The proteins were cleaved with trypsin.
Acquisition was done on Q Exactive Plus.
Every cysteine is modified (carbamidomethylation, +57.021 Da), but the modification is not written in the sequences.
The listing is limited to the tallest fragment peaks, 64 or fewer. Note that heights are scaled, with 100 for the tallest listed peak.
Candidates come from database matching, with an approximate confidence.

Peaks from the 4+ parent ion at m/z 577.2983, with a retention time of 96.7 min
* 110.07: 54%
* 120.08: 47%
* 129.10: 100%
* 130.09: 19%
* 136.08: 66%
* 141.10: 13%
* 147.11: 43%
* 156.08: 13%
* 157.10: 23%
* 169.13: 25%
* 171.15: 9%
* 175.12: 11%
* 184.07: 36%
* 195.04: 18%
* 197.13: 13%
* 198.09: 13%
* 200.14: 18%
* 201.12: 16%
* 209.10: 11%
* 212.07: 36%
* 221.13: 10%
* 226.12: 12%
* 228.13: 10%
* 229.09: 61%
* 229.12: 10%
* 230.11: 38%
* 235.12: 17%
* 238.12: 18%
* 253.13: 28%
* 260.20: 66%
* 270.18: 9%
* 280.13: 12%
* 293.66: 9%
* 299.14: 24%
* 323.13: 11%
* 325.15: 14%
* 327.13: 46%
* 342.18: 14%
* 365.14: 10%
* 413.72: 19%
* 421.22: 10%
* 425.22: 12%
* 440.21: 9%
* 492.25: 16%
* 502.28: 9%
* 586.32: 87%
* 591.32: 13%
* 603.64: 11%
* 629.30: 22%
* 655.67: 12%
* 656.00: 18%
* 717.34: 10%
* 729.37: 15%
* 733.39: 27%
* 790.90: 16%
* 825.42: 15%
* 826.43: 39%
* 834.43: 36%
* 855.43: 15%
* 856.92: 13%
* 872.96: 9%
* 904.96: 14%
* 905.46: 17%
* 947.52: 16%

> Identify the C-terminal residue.
K = lysine.

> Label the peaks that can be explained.
120.08 (imm(F)), 129.10 (y1-H2O), 130.09 (y1-NH3), 147.11 (y1), 212.07 (b2-NH3), 229.09 (b2), 260.20 (y2), 270.18 (internal-LGV), 293.66 (y5 2+), 325.15 (b3-NH3), 327.13 (internal-PND), 342.18 (b3), 440.21 (internal-PNDL), 586.32 (y5), 603.64 (y15 3+), 655.67 (y17 3+), 656.00 (y17 3+ M+1), 733.39 (y6), 790.90 (y13 2+), 834.43 (y7), 855.43 (y14 2+), 872.96 (y15-CH4SO 2+), 904.96 (y15 2+), 905.46 (y15 2+ M+1), 947.52 (y8)

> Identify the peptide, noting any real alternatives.
NNLGVVEKDM[Oxidation]DKLTFPNDLK (0.99)

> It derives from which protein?
Uncharacterized protein (5579064, A0A6I8U4K4), residues 469 to 488 (other genes whose proteins hold it: 2).

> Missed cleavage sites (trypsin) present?
2; cleavage was missed after K8 and K12.